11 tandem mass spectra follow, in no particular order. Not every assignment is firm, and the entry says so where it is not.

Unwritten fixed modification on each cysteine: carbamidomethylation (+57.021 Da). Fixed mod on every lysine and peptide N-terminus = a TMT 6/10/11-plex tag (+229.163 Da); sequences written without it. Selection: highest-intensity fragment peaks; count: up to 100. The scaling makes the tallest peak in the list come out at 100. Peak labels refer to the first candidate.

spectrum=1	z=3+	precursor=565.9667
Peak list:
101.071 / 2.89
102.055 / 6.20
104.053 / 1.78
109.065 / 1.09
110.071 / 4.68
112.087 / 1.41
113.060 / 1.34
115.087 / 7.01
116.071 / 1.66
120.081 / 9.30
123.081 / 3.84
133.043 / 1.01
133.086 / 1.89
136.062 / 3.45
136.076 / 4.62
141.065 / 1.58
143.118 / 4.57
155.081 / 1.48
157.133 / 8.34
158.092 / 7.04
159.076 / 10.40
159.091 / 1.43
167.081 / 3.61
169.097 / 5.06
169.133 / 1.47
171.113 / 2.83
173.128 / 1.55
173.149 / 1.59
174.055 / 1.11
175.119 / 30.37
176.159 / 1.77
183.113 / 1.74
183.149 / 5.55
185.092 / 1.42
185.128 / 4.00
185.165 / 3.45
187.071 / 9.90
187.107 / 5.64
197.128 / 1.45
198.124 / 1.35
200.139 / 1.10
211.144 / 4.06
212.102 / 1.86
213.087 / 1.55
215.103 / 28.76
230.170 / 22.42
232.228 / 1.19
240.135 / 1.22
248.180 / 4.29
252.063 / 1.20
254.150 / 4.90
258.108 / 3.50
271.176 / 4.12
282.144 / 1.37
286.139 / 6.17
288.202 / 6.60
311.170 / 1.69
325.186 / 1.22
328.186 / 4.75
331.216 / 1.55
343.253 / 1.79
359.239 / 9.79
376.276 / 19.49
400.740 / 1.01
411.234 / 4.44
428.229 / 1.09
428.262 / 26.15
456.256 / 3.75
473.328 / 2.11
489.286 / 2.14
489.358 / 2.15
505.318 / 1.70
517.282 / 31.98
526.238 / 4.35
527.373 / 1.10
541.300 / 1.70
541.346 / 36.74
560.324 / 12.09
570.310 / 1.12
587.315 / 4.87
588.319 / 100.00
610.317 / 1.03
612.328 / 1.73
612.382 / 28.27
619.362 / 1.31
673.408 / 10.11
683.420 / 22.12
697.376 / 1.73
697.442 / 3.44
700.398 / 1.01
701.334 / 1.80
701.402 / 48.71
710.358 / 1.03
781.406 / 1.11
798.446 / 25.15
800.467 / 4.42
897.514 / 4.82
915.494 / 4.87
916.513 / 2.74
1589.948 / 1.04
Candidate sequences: not identified

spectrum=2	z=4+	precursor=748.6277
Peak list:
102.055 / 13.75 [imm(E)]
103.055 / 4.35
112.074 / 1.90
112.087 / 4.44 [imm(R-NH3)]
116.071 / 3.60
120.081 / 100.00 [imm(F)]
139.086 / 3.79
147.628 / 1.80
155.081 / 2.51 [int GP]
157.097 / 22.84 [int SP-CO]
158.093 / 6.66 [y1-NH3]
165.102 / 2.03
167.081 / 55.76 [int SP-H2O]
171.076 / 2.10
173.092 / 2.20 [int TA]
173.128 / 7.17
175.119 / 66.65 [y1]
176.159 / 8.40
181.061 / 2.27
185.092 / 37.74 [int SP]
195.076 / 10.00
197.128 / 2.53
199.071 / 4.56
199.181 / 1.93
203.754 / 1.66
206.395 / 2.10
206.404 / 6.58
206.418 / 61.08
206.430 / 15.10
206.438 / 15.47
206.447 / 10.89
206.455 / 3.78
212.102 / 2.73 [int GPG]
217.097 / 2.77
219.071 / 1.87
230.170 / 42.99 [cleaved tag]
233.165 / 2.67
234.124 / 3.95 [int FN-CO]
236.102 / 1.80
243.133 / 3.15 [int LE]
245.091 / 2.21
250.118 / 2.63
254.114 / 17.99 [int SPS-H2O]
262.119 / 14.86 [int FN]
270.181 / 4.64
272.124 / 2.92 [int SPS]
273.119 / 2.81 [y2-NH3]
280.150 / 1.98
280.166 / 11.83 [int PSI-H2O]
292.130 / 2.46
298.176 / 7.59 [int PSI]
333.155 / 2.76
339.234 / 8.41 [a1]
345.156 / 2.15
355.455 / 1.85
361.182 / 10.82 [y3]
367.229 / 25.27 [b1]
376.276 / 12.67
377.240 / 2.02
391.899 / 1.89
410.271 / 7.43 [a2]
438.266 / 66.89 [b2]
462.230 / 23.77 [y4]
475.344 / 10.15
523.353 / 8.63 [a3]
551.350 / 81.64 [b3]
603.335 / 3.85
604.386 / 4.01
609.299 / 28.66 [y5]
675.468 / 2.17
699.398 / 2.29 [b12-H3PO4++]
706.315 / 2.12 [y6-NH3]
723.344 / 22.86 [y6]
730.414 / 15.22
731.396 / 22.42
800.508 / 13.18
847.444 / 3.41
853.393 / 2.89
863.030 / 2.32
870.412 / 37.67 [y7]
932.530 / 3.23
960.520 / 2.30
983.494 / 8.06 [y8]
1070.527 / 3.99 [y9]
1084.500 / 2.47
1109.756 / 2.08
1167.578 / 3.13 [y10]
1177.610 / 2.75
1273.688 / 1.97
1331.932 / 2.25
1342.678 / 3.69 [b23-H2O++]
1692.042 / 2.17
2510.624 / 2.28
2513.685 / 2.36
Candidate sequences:
- HAIPS(ph)AERGPGLLESPSIFNFTADR - 0.70
- HAIPSAERGPGLLES(ph)PSIFNFTADR - 0.30
Source protein: La-related protein 4B (LARP4B, Q92615)
Residues: 420-444

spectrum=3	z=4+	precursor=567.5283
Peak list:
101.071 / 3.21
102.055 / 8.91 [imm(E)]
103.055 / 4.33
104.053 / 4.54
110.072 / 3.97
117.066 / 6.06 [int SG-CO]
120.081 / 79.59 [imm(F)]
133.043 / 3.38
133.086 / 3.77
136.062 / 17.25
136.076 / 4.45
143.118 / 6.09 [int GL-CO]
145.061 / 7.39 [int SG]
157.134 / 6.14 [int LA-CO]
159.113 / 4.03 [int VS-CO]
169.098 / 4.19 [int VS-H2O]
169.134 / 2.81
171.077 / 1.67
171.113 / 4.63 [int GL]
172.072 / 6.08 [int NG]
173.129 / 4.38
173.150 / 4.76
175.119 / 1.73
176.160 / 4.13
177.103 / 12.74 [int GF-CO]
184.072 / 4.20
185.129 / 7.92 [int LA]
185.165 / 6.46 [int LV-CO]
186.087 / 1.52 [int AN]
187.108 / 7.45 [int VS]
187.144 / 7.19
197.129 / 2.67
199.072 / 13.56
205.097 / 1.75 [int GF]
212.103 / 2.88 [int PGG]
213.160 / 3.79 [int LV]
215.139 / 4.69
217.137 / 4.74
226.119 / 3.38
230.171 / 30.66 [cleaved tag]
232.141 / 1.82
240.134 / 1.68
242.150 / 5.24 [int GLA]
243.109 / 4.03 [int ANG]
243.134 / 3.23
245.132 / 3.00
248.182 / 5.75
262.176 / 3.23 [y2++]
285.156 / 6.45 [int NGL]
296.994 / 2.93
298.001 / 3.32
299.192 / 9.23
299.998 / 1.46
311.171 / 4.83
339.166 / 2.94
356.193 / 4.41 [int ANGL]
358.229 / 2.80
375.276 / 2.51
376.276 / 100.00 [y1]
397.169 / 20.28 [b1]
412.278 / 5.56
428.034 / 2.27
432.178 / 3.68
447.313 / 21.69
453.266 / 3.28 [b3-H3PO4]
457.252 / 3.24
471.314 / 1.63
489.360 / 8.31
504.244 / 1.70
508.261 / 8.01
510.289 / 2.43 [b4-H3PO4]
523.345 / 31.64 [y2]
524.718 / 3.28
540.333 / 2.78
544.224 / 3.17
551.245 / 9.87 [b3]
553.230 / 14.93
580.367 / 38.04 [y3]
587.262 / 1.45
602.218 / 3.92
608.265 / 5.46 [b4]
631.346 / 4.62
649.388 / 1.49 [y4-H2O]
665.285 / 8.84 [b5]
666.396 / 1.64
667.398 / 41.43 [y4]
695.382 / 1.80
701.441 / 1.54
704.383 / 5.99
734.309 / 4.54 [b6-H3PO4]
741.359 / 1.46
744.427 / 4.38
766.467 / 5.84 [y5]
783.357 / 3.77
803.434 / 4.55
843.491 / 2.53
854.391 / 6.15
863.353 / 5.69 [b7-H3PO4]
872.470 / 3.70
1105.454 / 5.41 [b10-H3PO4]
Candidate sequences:
- S(ph)PGGGS(ph)EANGLALVSGFK picked at isotope +1 - 0.99
Matched intensity: 65%
Source protein: Tight junction protein ZO-3 (TJP3, O95049)
Residues: 164-181

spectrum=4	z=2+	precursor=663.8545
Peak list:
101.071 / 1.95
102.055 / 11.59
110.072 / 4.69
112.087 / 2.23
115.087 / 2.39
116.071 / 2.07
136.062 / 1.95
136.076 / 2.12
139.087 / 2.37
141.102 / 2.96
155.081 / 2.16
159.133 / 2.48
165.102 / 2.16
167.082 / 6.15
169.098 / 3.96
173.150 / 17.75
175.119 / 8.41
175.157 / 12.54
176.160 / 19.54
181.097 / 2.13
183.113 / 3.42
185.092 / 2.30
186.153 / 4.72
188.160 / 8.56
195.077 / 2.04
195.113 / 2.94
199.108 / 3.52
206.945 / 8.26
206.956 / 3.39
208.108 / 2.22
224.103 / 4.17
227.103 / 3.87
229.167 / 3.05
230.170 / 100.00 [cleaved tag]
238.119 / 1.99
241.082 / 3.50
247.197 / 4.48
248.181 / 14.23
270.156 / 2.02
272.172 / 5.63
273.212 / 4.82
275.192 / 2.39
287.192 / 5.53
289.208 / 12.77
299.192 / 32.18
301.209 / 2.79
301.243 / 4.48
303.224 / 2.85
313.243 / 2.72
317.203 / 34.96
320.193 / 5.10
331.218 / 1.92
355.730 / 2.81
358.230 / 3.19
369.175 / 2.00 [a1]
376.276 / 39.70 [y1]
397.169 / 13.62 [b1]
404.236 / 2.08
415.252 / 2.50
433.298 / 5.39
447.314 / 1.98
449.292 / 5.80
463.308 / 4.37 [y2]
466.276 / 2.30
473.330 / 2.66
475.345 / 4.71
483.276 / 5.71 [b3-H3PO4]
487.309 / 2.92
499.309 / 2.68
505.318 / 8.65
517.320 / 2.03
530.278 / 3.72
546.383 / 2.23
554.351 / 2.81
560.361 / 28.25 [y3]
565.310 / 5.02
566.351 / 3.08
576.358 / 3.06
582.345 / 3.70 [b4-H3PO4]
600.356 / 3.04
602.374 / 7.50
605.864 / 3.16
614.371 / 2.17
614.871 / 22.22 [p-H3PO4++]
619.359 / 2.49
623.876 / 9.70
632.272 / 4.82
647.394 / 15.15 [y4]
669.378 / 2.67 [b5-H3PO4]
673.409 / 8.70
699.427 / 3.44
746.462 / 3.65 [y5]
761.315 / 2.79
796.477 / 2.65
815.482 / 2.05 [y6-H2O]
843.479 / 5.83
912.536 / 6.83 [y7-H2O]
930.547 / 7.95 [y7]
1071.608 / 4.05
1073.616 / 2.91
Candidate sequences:
- S(ph)PSVSPSK - 0.95
Precursor mass error: -4.0 ppm
Matched intensity: 37%
Source protein: Syndetin (VPS50, Q96JG6)
Residues: 494-501

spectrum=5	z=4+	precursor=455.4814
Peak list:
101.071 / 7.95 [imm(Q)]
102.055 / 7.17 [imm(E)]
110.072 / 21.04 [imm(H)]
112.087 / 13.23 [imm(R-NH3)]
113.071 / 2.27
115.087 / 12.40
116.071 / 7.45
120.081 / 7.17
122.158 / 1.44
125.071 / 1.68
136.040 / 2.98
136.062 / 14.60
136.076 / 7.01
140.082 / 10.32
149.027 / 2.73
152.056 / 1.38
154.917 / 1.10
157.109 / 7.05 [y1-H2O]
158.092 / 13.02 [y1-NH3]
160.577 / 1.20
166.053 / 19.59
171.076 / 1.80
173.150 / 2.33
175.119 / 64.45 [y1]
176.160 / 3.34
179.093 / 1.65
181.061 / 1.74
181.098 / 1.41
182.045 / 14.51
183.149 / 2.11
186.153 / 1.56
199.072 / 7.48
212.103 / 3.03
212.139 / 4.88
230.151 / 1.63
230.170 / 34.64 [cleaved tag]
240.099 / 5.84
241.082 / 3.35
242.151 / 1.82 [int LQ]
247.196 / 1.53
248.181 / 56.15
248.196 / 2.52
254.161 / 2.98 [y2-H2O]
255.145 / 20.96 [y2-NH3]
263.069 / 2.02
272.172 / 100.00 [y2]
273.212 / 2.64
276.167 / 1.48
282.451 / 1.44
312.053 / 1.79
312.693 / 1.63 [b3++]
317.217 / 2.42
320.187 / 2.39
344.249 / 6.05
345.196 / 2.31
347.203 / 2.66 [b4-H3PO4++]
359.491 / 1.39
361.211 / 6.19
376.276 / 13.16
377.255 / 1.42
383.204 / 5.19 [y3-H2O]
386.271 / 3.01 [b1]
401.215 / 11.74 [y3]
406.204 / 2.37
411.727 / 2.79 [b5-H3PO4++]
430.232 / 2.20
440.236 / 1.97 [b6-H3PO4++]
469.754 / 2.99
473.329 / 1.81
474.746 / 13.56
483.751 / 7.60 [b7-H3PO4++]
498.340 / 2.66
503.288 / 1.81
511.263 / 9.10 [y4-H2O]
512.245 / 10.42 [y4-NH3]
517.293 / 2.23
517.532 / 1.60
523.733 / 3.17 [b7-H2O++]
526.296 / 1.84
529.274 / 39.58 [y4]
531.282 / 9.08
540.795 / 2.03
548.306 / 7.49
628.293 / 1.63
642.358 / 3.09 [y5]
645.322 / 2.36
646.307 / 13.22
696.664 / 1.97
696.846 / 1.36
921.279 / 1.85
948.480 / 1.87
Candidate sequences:
- RTHS(ph)EGSLLQEPR - 0.90
- RT(ph)HSEGSLLQEPR - 0.05
Precursor mass error: -1.3 ppm
Matched intensity: 55%
Source protein: Regulator of G-protein signaling 3 (RGS3, P49796)
Residues: 940-952

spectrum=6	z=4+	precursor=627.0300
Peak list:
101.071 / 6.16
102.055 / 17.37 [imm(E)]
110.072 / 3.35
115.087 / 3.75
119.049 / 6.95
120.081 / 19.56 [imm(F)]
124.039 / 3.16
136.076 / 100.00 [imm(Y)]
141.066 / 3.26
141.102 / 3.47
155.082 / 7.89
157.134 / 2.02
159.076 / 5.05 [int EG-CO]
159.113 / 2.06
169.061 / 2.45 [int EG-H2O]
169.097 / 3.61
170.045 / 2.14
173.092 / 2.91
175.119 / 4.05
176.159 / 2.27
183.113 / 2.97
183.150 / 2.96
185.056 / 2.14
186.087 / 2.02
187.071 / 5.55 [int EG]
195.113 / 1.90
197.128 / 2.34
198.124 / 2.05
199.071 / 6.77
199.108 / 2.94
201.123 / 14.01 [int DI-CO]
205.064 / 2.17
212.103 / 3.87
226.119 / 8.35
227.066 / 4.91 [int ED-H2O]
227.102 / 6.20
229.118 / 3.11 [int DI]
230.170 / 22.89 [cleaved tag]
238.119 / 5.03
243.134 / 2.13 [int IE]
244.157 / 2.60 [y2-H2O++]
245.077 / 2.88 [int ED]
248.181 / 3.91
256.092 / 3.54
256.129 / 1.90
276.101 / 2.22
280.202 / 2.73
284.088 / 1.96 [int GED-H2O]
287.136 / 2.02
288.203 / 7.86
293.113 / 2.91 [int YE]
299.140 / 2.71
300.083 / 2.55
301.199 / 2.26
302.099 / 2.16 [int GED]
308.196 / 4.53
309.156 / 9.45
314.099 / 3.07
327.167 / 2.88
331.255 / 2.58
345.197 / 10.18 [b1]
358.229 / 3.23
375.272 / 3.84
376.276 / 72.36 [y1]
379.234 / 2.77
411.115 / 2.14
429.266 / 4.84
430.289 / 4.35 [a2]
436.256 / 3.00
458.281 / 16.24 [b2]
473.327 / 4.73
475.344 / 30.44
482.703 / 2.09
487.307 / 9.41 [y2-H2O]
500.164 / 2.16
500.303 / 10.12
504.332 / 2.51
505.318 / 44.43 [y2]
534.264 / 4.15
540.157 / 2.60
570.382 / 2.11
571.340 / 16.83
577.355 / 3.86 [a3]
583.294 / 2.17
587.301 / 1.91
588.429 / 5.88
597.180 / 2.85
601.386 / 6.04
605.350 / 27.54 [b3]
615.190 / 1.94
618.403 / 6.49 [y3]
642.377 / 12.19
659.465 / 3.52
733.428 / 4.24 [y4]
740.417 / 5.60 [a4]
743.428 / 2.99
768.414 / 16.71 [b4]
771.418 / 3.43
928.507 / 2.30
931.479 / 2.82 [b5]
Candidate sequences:
- DIFYYEDDS(ph)EGEDIEK - 0.95
Precursor mass error: -0.7 ppm
Matched intensity: 59%
Source protein: Transcription termination factor 1 (TTF1, Q15361)
Residues: 864-879

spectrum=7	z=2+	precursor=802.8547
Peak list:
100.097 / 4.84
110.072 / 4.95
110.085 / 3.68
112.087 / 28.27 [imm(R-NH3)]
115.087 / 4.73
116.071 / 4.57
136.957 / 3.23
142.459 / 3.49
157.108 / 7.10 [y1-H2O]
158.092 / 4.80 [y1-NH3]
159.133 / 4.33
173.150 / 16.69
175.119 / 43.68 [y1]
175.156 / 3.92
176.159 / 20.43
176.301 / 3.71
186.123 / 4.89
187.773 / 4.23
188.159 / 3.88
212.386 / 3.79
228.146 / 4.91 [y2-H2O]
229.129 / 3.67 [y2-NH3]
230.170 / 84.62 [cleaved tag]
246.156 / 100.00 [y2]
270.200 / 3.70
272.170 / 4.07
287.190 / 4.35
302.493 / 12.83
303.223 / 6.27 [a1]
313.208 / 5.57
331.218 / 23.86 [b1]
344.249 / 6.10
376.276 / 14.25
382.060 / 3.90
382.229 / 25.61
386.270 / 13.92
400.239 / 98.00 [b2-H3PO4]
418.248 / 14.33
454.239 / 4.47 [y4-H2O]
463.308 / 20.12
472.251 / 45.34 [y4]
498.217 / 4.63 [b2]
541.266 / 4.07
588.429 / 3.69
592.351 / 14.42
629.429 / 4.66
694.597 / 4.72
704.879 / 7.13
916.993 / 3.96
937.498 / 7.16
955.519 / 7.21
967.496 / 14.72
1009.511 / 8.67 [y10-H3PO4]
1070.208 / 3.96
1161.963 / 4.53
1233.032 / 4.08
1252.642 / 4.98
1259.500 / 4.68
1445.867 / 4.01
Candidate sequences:
- TS(ph)PGGRTS(ph)PEAR - 0.95
Precursor mass error: -0.7 ppm
Matched intensity: 59%
Source protein: Protein bicaudal D homolog 2 (BICD2, Q8TD16)
Residues: 567-578

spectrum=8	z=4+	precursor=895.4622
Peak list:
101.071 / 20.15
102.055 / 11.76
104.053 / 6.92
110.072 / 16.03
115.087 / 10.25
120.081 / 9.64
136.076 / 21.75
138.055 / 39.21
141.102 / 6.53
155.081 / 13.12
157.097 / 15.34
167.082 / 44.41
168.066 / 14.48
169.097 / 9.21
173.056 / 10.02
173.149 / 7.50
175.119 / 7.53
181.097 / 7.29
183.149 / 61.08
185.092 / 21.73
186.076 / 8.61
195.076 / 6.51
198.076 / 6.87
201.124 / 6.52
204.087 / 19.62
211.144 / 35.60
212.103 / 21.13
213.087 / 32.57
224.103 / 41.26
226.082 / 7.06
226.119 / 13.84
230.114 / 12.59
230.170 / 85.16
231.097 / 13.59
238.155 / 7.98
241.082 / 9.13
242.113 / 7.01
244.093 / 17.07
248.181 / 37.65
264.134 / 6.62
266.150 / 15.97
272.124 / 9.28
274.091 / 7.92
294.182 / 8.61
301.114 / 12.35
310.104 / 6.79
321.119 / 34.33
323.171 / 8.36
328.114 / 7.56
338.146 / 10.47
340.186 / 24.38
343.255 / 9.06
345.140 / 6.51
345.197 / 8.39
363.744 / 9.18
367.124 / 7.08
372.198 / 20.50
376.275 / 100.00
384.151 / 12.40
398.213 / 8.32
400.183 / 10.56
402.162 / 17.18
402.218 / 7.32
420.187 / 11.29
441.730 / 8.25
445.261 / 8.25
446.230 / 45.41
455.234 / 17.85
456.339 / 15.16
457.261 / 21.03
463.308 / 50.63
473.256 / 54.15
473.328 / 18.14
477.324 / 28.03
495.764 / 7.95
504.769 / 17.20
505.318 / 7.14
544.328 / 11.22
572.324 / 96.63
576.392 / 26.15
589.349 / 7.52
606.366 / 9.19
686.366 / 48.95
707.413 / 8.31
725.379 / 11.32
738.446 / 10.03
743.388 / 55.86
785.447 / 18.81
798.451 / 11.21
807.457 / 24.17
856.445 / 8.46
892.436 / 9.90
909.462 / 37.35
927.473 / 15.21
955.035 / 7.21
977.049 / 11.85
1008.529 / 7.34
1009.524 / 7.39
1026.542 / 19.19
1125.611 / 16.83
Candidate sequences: none found

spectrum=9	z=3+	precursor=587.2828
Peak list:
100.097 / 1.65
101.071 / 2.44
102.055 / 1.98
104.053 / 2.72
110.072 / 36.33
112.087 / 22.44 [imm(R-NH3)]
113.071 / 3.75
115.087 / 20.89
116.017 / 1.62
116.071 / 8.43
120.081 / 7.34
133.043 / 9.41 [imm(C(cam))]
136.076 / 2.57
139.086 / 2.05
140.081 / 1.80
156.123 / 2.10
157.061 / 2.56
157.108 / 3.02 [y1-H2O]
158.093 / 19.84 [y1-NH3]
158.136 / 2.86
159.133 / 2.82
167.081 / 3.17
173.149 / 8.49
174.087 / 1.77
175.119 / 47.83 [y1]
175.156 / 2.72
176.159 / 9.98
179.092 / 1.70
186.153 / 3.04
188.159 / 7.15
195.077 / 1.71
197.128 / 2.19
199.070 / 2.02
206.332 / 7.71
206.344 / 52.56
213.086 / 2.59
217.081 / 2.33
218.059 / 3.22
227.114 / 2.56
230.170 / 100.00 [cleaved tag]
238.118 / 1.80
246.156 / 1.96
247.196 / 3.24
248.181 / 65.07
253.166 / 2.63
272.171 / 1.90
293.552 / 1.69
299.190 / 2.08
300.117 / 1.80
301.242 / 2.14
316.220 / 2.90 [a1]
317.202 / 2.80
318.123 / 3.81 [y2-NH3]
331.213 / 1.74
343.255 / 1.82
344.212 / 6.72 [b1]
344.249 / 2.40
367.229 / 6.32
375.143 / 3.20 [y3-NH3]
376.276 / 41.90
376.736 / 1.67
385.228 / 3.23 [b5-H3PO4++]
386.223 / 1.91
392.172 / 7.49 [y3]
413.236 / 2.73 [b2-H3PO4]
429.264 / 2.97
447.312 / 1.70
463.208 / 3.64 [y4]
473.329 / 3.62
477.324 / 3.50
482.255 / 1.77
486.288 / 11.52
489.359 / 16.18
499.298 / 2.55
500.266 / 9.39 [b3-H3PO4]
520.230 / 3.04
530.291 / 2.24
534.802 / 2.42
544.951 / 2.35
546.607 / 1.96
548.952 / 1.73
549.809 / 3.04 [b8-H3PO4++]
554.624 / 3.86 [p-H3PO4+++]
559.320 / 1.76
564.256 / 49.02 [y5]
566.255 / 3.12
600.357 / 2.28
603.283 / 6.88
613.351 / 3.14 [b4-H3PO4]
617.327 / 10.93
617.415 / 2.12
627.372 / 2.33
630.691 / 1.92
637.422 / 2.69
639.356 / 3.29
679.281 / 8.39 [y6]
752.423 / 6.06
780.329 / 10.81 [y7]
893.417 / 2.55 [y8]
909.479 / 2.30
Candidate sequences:
- NS(ph)SLRLTDTAGCR - 0.60
- NSS(ph)LRLTDTAGCR - 0.35
Source protein: DENN domain-containing protein 3 (DENND3, A2RUS2)
Residues: 488-500

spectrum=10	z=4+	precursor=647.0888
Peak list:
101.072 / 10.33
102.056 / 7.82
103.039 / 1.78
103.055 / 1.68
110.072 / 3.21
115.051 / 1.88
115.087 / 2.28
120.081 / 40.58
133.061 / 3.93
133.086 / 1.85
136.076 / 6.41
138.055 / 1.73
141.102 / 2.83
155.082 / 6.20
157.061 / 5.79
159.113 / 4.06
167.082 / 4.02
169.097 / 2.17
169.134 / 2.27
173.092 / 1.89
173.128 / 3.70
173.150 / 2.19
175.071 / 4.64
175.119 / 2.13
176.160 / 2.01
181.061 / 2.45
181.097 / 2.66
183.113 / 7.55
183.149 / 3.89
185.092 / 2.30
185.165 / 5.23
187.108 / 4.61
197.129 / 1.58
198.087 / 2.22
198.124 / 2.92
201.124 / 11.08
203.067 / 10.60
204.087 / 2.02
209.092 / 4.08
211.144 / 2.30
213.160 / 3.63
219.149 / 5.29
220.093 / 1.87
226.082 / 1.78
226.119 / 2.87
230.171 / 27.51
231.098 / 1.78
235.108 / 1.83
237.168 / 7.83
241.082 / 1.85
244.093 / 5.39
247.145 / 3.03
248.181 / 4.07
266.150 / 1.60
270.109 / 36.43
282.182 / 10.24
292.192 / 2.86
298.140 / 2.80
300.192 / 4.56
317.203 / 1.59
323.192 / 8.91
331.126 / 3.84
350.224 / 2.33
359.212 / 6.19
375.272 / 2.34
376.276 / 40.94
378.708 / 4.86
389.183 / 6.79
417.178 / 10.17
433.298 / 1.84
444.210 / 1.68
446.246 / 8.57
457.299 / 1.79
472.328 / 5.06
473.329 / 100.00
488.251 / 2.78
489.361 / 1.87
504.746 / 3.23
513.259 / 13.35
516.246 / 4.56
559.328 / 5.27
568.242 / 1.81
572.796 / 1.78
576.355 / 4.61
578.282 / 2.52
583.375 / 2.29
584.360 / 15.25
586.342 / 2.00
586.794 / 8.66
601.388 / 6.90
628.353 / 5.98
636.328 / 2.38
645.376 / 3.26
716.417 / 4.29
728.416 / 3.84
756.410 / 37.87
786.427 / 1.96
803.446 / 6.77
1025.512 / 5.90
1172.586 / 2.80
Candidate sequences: not identified

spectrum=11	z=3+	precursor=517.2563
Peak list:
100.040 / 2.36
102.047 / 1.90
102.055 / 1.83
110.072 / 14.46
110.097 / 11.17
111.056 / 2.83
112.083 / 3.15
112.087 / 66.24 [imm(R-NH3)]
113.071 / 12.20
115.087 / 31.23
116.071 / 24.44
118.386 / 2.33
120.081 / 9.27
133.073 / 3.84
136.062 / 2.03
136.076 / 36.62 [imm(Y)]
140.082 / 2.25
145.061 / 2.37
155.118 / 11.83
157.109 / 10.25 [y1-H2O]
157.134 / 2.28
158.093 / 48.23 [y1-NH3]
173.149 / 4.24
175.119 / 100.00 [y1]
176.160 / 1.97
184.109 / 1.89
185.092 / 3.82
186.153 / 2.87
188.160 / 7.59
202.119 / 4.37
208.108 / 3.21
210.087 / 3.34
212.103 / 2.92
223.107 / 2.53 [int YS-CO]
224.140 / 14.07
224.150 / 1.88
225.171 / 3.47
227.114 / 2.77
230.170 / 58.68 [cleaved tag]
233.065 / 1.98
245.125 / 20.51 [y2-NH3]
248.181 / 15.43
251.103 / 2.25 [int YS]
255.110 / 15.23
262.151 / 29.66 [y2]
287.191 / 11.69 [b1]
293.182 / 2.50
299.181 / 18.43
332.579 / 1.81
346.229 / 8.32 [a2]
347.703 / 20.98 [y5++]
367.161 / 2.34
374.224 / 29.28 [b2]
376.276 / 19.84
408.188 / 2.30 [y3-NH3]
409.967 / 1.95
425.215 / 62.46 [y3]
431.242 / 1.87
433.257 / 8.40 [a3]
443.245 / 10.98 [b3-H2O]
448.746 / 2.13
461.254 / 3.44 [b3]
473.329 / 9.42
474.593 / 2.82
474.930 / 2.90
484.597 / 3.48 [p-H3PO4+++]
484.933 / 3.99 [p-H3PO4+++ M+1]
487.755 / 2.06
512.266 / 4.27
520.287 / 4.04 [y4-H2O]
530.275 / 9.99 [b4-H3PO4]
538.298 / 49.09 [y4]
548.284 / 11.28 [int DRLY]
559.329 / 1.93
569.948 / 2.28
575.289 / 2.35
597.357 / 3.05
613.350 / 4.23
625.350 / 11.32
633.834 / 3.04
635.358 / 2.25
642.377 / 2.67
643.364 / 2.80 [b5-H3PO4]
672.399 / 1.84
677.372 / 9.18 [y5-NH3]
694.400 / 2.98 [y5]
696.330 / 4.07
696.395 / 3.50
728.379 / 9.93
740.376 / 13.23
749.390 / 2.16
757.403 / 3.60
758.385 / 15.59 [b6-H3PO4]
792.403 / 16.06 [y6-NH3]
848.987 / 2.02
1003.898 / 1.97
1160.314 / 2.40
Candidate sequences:
- GSSS(ph)LDRLYSR - 0.90
- GSS(ph)SLDRLYSR - 0.10
Precursor mass error: -1.9 ppm
Matched intensity: 63%
Source protein: Dual E2 ubiquitin-conjugating enzyme/E3 ubiquitin-protein ligase BIRC6 (BIRC6, Q9NR09)
Residues: 2219-2229

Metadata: The origin of the sample is Homo sapiens. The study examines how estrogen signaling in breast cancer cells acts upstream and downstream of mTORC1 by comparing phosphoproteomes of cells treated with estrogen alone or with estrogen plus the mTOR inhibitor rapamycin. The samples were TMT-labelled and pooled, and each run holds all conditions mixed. Recorded on Q Exactive.